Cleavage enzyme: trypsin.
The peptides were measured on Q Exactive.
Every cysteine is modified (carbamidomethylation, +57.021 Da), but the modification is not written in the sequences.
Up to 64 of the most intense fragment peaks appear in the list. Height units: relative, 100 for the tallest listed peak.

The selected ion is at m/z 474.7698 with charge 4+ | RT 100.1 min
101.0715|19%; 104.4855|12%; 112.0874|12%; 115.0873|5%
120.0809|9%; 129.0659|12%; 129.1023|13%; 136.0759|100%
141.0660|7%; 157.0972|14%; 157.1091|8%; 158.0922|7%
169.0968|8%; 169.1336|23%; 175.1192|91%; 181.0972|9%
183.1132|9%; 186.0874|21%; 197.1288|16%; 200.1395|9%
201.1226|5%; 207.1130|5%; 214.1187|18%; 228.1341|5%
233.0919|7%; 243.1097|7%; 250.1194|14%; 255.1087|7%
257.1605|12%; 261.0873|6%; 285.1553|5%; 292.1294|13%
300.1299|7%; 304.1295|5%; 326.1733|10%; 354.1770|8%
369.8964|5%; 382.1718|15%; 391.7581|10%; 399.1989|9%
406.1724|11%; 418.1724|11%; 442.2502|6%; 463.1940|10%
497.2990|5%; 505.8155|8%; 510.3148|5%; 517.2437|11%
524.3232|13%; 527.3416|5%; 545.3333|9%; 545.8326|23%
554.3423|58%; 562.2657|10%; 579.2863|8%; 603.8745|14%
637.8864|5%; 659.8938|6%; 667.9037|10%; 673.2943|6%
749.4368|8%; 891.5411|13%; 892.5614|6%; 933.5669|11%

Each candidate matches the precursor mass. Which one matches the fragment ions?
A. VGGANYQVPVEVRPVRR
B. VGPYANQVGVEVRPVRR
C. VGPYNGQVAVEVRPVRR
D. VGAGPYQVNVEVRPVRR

A, i.e. VGGANYQVPVEVRPVRR.

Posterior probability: 99%
Assigned peaks:
m/z 101.0715: imm. Q
m/z 112.0874: imm. R-NH3
m/z 129.0659: int(GA)
m/z 129.1023: a(2)
m/z 136.0759: imm. Y
m/z 157.0972: b(2)
m/z 157.1091: y(1)-H2O
m/z 158.0922: y(1)-NH3
m/z 169.1336: int(VP-CO)
m/z 175.1192: y(1)
m/z 186.0874: int(AN)
m/z 197.1288: int(VP)
m/z 200.1395: int(QV-CO)
m/z 214.1187: b(3)
m/z 228.1341: int(QV)
m/z 243.1097: int(GAN)
m/z 257.1605: a(4)
m/z 285.1553: b(4)
m/z 292.1294: int(YQ)
m/z 300.1299: int(GGAN)
m/z 326.1733: int(PVE)
m/z 369.8964: y(9)³⁺
m/z 382.1718: b(5)-NH3
m/z 391.7581: y(6)²⁺
m/z 399.1989: b(5)
m/z 406.1724: int(NYQ)
m/z 497.2990: y(8)-NH3²⁺
m/z 505.8155: y(8)²⁺
m/z 510.3148: y(4)-NH3
m/z 527.3416: y(4)
m/z 545.3333: y(9)-H2O²⁺
m/z 545.8326: y(9)-NH3²⁺
m/z 554.3423: y(9)²⁺
m/z 562.2657: b(6)
m/z 603.8745: y(10)²⁺
m/z 667.9037: y(11)²⁺
m/z 673.2943: b(7)-NH3
m/z 749.4368: y(12)²⁺